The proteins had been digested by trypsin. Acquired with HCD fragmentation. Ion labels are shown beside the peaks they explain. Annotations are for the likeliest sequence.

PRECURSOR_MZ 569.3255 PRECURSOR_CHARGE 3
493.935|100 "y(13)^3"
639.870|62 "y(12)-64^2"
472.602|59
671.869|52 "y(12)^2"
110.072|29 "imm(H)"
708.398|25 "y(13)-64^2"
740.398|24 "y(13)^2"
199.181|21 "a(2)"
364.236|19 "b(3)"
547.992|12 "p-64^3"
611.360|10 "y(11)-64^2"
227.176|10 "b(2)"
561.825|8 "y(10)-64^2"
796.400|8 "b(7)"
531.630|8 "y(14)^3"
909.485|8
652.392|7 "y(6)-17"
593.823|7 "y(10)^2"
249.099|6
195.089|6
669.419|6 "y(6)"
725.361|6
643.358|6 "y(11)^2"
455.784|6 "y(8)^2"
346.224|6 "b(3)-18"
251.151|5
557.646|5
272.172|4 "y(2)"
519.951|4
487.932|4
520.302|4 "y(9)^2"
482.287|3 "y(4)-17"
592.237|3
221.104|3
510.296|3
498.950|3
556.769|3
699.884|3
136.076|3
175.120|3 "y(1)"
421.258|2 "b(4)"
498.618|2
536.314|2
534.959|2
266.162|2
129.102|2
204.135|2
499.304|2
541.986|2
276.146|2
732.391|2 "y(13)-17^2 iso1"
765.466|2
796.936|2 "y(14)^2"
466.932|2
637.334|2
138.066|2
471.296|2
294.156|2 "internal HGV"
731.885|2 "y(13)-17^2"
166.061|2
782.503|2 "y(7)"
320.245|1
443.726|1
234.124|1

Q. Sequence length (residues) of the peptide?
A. A total of 15 residues.

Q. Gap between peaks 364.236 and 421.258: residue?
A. The peaks are 57.022 apart, matching glycine (G) with residue mass 57.021.

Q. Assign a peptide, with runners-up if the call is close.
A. LLHGVM(+15.99)EQLGIARPR
Assignment confidence: 99%